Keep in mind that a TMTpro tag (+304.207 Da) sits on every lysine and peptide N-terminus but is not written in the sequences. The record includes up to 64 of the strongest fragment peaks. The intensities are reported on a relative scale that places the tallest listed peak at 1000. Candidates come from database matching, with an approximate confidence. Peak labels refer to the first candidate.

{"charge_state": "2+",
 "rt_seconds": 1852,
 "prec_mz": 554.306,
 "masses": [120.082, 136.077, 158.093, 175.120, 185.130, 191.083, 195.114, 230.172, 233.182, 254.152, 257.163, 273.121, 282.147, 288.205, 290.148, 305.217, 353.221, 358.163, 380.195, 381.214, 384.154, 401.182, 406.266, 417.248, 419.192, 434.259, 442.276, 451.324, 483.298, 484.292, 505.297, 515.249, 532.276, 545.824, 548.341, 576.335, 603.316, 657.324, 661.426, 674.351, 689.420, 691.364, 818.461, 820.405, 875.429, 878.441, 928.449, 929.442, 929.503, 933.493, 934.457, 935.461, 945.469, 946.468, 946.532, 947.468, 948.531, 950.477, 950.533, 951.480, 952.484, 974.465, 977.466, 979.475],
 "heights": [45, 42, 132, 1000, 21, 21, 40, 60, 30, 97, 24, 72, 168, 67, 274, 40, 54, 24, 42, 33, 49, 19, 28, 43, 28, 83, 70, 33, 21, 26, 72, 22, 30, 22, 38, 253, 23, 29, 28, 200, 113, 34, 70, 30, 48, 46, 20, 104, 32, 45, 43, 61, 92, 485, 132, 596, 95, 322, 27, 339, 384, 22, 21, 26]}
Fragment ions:
m/z 158.093: y1-NH3
m/z 175.120: y1
m/z 273.121: y2-NH3
m/z 290.148: y2
m/z 305.217: intact tag
m/z 358.163: LED internal
m/z 401.182: y3-H2O
m/z 406.266: a1
m/z 419.192: y3
m/z 434.259: b1
m/z 505.297: b2
m/z 515.249: y4-NH3
m/z 532.276: y4
m/z 548.341: a3
m/z 576.335: b3
m/z 603.316: y5
m/z 657.324: y6-NH3
m/z 661.426: a4
m/z 674.351: y6
m/z 689.420: b4
m/z 818.461: b5
m/z 933.493: b6
Candidate peptides:
- EAALEDR (98%)
Formula: C40[13C]7H79N11[15N]2O17
Share of listed intensity explained: 40%
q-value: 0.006
Taxon: Mus musculus
Measured neutral mass: 1106.597 Da
Residues whose order the peaks leave open: none

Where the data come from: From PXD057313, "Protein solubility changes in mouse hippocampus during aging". The sample comes from Mus musculus. Sample conditions: run type: fraction series; material: hippocampus; fraction: 13. The proteins had been digested by trypsin. MS2 spectra: HCD, acquired on Orbitrap Exploris 480.